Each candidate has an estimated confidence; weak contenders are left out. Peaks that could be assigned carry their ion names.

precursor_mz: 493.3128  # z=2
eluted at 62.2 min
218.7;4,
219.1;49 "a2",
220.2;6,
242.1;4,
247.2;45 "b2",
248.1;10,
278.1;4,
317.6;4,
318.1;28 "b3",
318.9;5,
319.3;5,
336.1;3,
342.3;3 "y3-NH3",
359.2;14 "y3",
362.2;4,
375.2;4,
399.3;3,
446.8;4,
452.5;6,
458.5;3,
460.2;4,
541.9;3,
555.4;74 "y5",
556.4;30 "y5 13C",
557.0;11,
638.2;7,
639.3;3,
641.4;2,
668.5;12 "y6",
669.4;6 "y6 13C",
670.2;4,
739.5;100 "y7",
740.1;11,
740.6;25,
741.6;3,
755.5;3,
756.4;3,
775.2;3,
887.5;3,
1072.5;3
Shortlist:
1) FVALPVIAR [very strong, 99%]
PTMs: none
Molecular formula: C48H80N12O10
Matched intensity: 70%
Backbone bonds with an ion: 4 of 8
Measured neutral mass: 984.611 Da
Order not fixed by the main ion series: F1-V2, P5-V6, I7-R9

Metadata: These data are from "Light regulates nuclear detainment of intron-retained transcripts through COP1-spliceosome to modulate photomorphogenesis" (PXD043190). The sample under study is from Arabidopsis thaliana. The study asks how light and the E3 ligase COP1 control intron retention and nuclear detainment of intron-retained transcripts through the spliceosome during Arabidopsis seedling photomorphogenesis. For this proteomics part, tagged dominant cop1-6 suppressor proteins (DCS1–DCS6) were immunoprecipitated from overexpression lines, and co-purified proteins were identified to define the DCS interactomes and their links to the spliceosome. The sample: genotype: DCS6 overexpression (YFP tag); treatment: immunoprecipitation bait DCS6 (YFP tag). Enzyme: trypsin. How were the spectra acquired? On Orbitrap Fusion, using HCD. Fragments were measured at unit resolution, so match them within 0.5 m/z.